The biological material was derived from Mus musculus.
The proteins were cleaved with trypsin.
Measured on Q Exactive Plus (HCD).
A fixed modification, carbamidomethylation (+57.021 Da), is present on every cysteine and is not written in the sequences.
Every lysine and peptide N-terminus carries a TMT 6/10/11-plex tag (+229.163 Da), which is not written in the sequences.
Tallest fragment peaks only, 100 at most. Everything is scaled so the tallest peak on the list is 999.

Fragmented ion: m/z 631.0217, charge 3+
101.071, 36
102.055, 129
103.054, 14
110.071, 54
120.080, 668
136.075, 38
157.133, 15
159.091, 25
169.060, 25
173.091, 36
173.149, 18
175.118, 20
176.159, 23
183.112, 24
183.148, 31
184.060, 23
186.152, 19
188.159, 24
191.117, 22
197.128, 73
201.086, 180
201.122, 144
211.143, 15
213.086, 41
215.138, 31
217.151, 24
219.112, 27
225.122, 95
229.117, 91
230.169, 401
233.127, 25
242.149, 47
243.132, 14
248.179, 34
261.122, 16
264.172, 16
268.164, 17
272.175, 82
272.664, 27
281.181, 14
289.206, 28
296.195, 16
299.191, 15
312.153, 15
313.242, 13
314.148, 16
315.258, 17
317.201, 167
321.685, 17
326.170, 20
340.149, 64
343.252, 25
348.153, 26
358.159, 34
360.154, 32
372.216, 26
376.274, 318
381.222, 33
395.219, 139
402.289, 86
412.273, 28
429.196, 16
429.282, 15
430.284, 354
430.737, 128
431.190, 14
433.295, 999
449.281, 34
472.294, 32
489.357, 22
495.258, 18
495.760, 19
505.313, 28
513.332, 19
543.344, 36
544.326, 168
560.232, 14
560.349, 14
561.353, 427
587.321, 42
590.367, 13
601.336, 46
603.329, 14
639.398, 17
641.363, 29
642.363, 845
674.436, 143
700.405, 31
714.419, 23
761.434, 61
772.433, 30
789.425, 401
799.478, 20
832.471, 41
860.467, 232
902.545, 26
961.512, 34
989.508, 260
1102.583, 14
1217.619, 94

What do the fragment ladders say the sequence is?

Precursor m/z 631.0217, charge 3+, neutral mass 1890.043 Da.

y series | from C-terminus | start H2O + H+ (19.018):
y1 376.274: +357.256 = K(+229.16)
y2 433.295: +57.021 = G
y3 561.353: +128.058 = Q
y4 674.436: +113.083 = L/I
y6 902.545: +228.109 = possibly D + L/I, or E + V, or M + P (order not shown)
Mass difference, last y ion to MH+: 988.51 = an open gap

Here is the b series, read from the N-terminus and starting from a proton (1.007):
b1 317.201: +316.194 = S with the terminal +229.16
b2 430.284: +113.083 = L/I
b4 642.363: +212.079 = possibly D + P (order not shown)
b5 789.425: +147.062 = F
b6 860.467: +71.042 = A
b7 989.508: +129.041 = E
b8 1102.583: +113.075 = L/I
b9 1217.619: +115.036 = D

Partial sequence: SL(212.079 Da)FAELDLQGK. L is written for L/I.

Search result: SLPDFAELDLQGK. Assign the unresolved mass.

212.079: PD, 212.080 by calculation
Total: 1890.050 Da calculated, 1890.043 Da from the precursor.

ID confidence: 99%
Peak assignments: y(2) (433.295), b(4) (642.363), immonium F (120.080), y(3) (561.353), cleaved tag (230.169), b(5) (789.425), b(2) (430.284), y(1) (376.274), b(7) (989.508), b(6) (860.467), AE internal (201.086), y(3)-NH3 (544.326), b(1) (317.201), LD-CO internal (201.122), y(4) (674.436), immonium E (102.055), EL-H2O internal (225.122), b(9) (1217.619), LD internal (229.117), a(2) (402.289), ELD-H2O internal (340.149), a(5) (761.434), LQ internal (242.149), PD internal (213.086), a(6) (832.471), AE-CO internal (173.091), immonium Q (101.071), y(3)-H2O (543.344), a(7) (961.512), ELD internal (358.159), PDF internal (360.154), LP-CO internal (183.148), EL-CO internal (215.138), y(5)-NH3 (772.433), b(2)-H2O (412.273), a(1) (289.206), y(3)-NH3 2+ (272.664), FA internal (219.112), y(6) (902.545), FAE internal (348.153), y(2) 2+ (217.151), FA-CO internal (191.117), LPD internal (326.170), AELD internal (429.196), LP internal (211.143), PDFAE internal (560.232), EL internal (243.132), PDFA internal (431.190), b(8) (1102.583), y(3) 2+ (281.181)